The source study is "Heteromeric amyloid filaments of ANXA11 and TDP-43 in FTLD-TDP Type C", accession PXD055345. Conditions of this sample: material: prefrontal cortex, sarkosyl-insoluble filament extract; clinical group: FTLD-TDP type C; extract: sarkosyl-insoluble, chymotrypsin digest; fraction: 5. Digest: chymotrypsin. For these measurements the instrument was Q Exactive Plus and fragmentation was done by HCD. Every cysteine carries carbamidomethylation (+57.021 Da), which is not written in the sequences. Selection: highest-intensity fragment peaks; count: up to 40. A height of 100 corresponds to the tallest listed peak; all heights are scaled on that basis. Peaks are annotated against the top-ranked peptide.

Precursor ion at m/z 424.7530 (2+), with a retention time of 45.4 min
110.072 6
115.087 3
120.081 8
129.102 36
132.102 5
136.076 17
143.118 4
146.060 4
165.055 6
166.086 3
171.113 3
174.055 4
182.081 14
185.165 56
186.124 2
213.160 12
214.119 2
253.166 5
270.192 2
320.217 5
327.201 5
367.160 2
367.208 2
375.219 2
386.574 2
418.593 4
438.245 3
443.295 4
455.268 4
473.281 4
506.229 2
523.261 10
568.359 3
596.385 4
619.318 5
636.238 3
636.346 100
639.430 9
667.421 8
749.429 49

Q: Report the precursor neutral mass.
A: 847.491 Da = 2 × (m/z − 1.00728).

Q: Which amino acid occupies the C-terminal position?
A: Tyrosine (Y).

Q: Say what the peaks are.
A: 182.081: y1, 367.160: y3, 523.261: y4, 636.346: y5, 749.429: y6, 375.219: y6(2+), 213.160: b2, 596.385: b5, 667.421: b6, 619.318: y5-17, 185.165: a2, 639.430: a6, 270.192: internal-LR, 455.268: internal-LRNA, 136.076: immonium Y

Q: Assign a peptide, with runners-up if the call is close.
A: VLLRNAY (0.95)

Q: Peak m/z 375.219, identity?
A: The peak at m/z 375.219 is assigned to y6(2+), which represents the last 6 residues (LLRNAY), charge 2+.

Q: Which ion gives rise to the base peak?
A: m/z 636.346: y5, the last 5 residues (LRNAY), charge 1+.

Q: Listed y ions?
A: y1, y3, y4, y5 and y6.

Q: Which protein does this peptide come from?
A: Nck-associated protein 1 (NCKAP1, Q9Y2A7), residues 1110 to 1116 (not unique: other genes encoding it, 1).